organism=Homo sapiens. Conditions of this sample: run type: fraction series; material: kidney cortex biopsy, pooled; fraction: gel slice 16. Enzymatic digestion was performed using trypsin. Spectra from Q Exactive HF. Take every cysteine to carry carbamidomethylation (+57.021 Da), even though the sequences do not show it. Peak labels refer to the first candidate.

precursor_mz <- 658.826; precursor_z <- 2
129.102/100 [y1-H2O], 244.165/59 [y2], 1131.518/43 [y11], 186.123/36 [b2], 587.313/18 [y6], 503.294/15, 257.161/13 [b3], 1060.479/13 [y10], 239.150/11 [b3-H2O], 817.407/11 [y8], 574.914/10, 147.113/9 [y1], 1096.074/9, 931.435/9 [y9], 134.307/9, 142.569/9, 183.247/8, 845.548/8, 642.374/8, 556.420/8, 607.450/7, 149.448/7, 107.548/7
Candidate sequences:
  GKAENTEGQGTPK	0.99
Calculated monoisotopic mass: 1315.6368 Da
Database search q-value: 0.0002
Taxon: Homo sapiens
Stretches of unproven order: G1-K2, T6-E7, G8-T11